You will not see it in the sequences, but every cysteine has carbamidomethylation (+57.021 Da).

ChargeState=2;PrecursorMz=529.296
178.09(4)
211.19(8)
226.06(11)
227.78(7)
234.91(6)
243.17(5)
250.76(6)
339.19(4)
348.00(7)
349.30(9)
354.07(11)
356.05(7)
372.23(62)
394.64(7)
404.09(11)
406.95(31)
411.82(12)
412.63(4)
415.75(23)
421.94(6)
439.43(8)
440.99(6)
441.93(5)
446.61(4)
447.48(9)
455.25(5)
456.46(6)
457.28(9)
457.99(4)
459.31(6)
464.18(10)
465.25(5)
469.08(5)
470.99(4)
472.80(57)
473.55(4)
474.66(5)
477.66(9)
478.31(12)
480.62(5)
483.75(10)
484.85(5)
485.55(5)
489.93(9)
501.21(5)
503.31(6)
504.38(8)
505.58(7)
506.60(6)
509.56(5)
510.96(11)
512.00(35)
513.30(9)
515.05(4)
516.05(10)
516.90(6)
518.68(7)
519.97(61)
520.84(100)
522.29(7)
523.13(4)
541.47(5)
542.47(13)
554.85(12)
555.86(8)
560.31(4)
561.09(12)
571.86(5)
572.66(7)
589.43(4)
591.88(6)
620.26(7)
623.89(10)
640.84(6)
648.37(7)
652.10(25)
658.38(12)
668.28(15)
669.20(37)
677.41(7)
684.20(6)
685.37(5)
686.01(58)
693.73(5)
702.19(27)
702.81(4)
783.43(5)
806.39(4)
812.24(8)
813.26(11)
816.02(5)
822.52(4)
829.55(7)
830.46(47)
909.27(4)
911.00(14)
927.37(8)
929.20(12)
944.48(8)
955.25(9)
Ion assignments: {"y3": 372.23, "p-H2O++": 519.97, "b6": 686.01, "y8++": 472.80, "y7": 830.46, "b6-NH3": 669.20, "y6": 702.19, "y7++": 415.75, "b6-H2O": 668.28, "y5": 542.47, "y7-NH3": 813.26, "y3-H2O": 354.07, "b4": 516.05, "y8": 944.48, "y8-NH3": 927.37, "b3": 356.05, "b3-NH3": 339.19}
Best match: LNQCGLPKK
Confidence: firm, 99%
PTMs: only the fixed ones; Cleavages seen: 5 of 8; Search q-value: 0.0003; From protein: DNA-directed RNA polymerase subunit beta' (rpoC, B2UQY1); Protein's organism: Akkermansia muciniphila; Neutral mass: 1056.577 Da; Residues whose order the peaks leave open: G5-L6, P7-K9

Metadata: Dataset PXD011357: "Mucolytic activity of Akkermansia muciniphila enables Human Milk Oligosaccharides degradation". Species: Akkermansia muciniphila ATCC BAA-835. Sample conditions: strain: Muc T (ATCC BAA-835); material: cells; genotype: wild type; medium: basal medium with 0.5% purified mucin; time: 15 h. Peptides were produced with trypsin as the protease. Mass spectrometer: LTQ Orbitrap. Fragmentation method: CID. Fragments were measured at unit resolution, so match them within 0.5 m/z.